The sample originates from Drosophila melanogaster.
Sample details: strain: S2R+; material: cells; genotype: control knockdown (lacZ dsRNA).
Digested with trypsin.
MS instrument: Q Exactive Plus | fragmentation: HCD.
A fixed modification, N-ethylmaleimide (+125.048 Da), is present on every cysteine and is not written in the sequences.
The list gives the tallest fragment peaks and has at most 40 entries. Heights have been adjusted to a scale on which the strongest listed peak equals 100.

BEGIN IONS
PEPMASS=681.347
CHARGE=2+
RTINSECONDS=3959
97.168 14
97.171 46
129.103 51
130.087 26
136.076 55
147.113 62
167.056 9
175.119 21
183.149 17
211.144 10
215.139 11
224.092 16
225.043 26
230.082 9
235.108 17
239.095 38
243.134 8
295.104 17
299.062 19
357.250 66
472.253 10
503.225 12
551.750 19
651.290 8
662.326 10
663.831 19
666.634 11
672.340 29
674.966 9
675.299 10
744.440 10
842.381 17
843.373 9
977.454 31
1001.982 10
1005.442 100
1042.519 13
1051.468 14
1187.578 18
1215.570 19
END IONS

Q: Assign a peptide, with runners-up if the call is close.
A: YRGQYSSYPIK
Confidence: 98%
Lower-ranked matches: none

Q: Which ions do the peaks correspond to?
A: b8 at 1005.442 | y3 at 357.250 | y1 at 147.113 | immonium Y at 136.076 | y1-H2O at 129.103 | a8 at 977.454 | parent-H2O++ at 672.340 | y1-NH3 at 130.087 | b9++ at 551.750 | b10 at 1215.570 | a10 at 1187.578 | internal PI-CO at 183.149 | b7 at 842.381 | y9 at 1042.519 | b8++ at 503.225 | internal PI at 211.144 | b5-NH3 at 651.290

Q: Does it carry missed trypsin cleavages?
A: Yes, 1: after R2.

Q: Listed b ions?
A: b7, b8, b9 and b10.